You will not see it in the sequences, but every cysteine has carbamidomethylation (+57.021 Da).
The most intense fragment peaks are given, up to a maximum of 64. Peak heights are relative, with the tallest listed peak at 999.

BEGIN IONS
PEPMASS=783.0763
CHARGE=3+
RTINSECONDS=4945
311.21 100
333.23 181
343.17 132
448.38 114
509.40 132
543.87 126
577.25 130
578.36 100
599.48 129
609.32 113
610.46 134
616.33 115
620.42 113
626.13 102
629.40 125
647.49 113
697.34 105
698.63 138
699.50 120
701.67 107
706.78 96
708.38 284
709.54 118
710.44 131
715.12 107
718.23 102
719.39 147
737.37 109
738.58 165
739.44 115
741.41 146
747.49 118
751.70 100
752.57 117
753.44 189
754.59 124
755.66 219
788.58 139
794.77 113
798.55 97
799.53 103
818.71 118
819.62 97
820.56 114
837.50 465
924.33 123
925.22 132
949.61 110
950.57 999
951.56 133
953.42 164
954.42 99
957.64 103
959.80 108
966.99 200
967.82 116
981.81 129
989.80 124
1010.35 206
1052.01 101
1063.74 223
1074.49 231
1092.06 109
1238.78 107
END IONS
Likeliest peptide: ISQLTNMGPTKLLIEMEDWK
Match confidence: near certain, 99%
Calculated mass: 2346.1963 Da
Bond coverage: 10 of 19
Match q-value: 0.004
Observed mass: 2346.207 Da
Order taken from the database: I1-S2, L4-M7, G8-L12, W19-K20
Ions assigned: 950.57 y(7); 837.50 y(6); 708.38 y(5); 1074.49 y(18)++; 1063.74 y(8); 1010.35 y(17)++; 333.23 y(2); 788.58 b(7); 951.56 y(7) M+1; 577.25 y(4); 709.54 y(5) M+1; 820.56 b(15)++ or y(6)-NH3; 448.38 y(3); 311.21 b(3)-H2O

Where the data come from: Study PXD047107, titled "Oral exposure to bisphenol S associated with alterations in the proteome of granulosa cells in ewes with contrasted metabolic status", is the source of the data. Species: Ovis aries. Granulosa cells lysed in SDS buffer; 50 µg protein run on SDS-PAGE, cut into 4 strips, in-gel reduced, alkylated, trypsin digested, C18 cleaned; nanoLC (C18, 90 min gradient) on LTQ Orbitrap Velos Pro, positive DDA top-20 CID. Conditions of this sample: strain: Ile-de-France; material: granulosa cells from preovulatory follicles; fraction: gel band 2. Digestion of the proteins employed trypsin. Acquired on LTQ Orbitrap Velos. Low-resolution MS/MS; allow 0.5 m/z on fragment masses.